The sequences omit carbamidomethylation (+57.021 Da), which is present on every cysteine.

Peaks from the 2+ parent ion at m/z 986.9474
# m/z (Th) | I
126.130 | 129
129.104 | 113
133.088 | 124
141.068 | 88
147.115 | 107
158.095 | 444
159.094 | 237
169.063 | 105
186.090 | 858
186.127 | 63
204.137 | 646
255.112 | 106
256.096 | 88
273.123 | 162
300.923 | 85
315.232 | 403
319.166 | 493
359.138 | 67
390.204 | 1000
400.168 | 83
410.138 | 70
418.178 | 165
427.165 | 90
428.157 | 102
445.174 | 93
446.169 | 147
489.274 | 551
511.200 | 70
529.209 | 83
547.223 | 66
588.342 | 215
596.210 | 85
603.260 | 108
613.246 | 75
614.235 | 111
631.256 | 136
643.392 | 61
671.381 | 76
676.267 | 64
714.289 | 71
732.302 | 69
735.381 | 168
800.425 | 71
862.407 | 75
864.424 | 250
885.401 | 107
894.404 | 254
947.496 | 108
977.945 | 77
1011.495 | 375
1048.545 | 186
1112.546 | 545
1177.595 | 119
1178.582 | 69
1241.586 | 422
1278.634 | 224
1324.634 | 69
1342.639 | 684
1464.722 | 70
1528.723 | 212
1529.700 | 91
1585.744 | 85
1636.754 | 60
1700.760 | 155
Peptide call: NASN(+0.98)GWTETFEM(+15.99)VVADGK
Conf.: 99%
Lower-ranked matches: n/a
Mods: deamidation on N4 and oxidation on M12
Calculated mass: 1971.8520 Da
Mass error: +14.3 ppm
Intensity explained: 84%
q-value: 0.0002
Protein's organism: Carnobacterium divergens
Observed mass: 1971.880 Da
Labelled peaks: y1-H2O 129.104 | y1 147.115 | a2 158.095 | W immonium 159.094 | b2-NH3 169.063 | b2 186.090 | y2-H2O 186.127 | y2 204.137 | b3-H2O 255.112 | b3-NH3 256.096 | b3 273.123 | y3 319.166 | internal N(+0.98)GW 359.138 | y4 390.204 | b5-H2O 427.165 | b5 445.174 | y5 489.274 | y6 588.342 | a6 603.260 | b6-H2O 613.246 | b6-NH3 614.235 | b6 631.256 | y7-CH4SO 671.381 | b7-H2O 714.289 | b7 732.302 | y7 735.381 | y8-CH4SO 800.425 | y16-CH4SO++ 862.407 | y8 864.424 | y16-H2O++ 885.401 | y16++ 894.404 | y9-CH4SO 947.496 | precursor-H2O++ 977.945 | y9 1011.495 | y10-CH4SO 1048.545 | y10 1112.546 | y11-CH4SO 1177.595 | y11 1241.586 | y12-CH4SO 1278.634 | y12-H2O 1324.634 | y12 1342.639 | y13-CH4SO 1464.722 | y13 1528.723 | y14 1585.744 | y15 1700.760

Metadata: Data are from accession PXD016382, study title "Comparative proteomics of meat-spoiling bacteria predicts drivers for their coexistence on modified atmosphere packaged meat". Sample details: material: bacterial cells; medium: meat simulation medium; time: exponential growth phase. The digesting enzyme was trypsin. Data were collected with HCD fragmentation on Q Exactive HF-X.